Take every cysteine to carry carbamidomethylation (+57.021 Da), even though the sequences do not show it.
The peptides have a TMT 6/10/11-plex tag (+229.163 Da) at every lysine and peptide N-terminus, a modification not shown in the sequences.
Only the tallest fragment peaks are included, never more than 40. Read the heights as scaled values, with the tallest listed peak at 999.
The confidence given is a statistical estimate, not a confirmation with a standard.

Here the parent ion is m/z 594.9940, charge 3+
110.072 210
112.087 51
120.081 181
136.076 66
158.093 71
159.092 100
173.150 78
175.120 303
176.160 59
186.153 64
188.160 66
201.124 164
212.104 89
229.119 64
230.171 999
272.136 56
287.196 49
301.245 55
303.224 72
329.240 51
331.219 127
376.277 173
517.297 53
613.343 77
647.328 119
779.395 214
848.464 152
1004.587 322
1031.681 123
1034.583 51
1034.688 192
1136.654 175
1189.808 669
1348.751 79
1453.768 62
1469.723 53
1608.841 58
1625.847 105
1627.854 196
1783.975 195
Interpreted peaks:
Imm-R-NH3: 112.087
Imm-F: 120.081
y_1-NH3: 158.093
Imm-W: 159.092
y_1: 175.120
cleaved tag: 230.171
y_2-NH3: 272.136
a_1: 303.224
b_1: 331.219
b_2: 517.297
y_5: 647.328
b_4: 779.395
y_6: 1004.587
b_5: 1136.654
Best candidate: TWFDKPNFNR
Reliability: very high, 99%
Modified residues: only the fixed ones; Chemical formula: C78[13C]8H125N19[15N]2O20; Precursor mass error: -1.0 ppm; Taxon: Homo sapiens; Residues the ladder does not order: F3-D4, P6-N9

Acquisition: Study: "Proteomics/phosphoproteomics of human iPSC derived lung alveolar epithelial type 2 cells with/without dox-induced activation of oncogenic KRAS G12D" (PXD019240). The origin of the sample is Homo sapiens. Conditions of this sample: strain: iPSC line with NKX2-1 GFP and SFTPC tdTomato reporters; material: iPSC-derived alveolar epithelial type 2 cells; genotype: doxycycline-inducible KRAS G12D in AAVS1; extract: whole proteome; tmt mix: doxycycline vs vehicle. Digestion: trypsin. MS used: Q Exactive HF-X. Charge deconvolution was applied to those fragments whose charge was readable.